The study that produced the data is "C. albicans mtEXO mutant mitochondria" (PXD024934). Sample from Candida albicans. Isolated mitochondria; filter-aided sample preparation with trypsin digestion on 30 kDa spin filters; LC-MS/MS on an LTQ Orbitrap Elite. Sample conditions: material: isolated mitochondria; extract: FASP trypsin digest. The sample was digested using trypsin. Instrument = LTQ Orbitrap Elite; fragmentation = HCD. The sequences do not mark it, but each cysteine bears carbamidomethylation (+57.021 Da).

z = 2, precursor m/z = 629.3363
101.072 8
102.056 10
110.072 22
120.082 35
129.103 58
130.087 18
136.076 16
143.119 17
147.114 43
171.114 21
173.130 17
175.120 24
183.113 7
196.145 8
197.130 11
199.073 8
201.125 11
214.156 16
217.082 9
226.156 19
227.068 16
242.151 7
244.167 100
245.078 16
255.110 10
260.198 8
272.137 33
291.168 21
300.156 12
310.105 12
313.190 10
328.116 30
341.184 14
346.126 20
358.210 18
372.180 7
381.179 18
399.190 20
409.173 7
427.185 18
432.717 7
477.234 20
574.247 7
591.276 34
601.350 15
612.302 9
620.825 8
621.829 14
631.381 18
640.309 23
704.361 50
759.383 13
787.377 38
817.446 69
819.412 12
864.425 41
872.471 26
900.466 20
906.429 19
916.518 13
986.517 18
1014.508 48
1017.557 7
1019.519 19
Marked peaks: y(1) +K = 147.114, y(2) +P = 244.167, y(3) +N = 358.210, b(2) +RD = 272.137, b(6) = 640.309, b(7) +F = 787.377, b(8) +I = 900.466, b(9) +N = 1014.508, y(1)-H2O = 129.103, y(1)-NH3 = 130.087, y(2)-H2O = 226.156, y(3)-NH3 = 341.184, b(2)-NH3 = 255.110, a(7) = 759.383, a(8) = 872.471, a(9) = 986.517, parent-NH3²⁺ = 620.825, immonium E = 102.056, immonium F = 120.082
Rank 1: RDPEAAFINPK (firm)
Theoretical neutral mass: 1256.6513 Da
Explained intensity: 42%
Backbone bonds with an ion: 6 of 10
Protein: Mitochondrial 54S ribosomal protein YmL15 (CAALFM_C112610WA, Q59M32)
Taxon: Candida albicans
Precursor neutral mass: 1256.658 Da